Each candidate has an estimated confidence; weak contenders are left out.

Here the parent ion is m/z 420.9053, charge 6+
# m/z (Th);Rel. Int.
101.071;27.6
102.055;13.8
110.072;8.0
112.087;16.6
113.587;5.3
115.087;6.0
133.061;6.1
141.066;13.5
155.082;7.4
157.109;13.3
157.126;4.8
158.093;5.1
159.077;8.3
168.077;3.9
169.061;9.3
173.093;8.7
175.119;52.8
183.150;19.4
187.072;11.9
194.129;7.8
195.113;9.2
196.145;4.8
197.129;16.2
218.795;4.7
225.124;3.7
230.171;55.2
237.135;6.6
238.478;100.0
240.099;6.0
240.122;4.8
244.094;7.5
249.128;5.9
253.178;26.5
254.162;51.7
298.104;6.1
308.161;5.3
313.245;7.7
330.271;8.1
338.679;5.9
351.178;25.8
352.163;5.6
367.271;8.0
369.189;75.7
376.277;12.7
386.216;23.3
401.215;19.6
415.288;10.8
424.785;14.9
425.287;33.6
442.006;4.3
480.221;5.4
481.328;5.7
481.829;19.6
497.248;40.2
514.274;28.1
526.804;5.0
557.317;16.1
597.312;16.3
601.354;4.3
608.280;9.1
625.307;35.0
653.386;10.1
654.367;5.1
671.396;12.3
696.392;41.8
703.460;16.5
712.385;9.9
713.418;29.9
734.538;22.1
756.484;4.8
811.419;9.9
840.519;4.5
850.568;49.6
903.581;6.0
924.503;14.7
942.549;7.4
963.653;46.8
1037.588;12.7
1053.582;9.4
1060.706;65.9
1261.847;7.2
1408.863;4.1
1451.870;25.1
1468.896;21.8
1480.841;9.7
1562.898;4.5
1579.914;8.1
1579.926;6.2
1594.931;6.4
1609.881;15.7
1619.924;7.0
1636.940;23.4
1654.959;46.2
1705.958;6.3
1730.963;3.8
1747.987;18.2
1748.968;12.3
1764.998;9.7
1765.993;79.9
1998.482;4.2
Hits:
- RPDQQLQGEGK(tmt)IIDRRPER | confident
Modifications: a TMT 6/10/11-plex tag on K11; Precursor mass error: -0.1 ppm; Bonds covered: 10 of 18; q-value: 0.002; Organism: Homo sapiens
What each peak is: 175.119 [y1], 401.215 [y3], 557.317 [y4], 713.418 [y5], 238.478 [y5+++], 1468.896 [y10], 1654.959 [y12], 254.162 [b2], 369.189 [b3], 497.248 [b4], 249.128 [b4++], 625.307 [b5], 157.109 [y1-H2O], 158.093 [y1-NH3], 696.392 [y5-NH3], 811.419 [y6-NH3], 924.503 [y7-NH3], 1037.588 [y8-NH3], 1451.870 [y10-NH3], 1579.926 [y11-H2O], 1636.940 [y12-H2O], 1764.998 [y13-H2O], 1765.993 [y13-NH3], 237.135 [b2-NH3], 351.178 [b3-H2O], 352.163 [b3-NH3], 480.221 [b4-NH3], 240.122 [b4-H2O++], 608.280 [b5-NH3], 597.312 [a5], 159.077 [int(GE-CO)], 169.061 [int(GE-H2O)], 187.072 [int(GE)], 244.094 [int(DQ)], 415.288 [int(GK(tmt))], 601.354 [int(GEGK(tmt))], 101.071 [Imm-Q], 102.055 [Imm-E], 112.087 [Imm-R-NH3], 230.171 [cleaved tag]

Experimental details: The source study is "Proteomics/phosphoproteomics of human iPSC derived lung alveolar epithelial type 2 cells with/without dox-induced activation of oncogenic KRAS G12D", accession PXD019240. The sample derives from Homo sapiens. Conditions of this sample: strain: iPSC line with NKX2-1 GFP and SFTPC tdTomato reporters; material: iPSC-derived alveolar epithelial type 2 cells; genotype: doxycycline-inducible KRAS G12D in AAVS1; extract: whole proteome; tmt mix: doxycycline vs vehicle. The protease used was trypsin. Which instrument? Q Exactive HF-X. Fragment peaks have been charge-reduced to 1+ wherever their charge could be determined.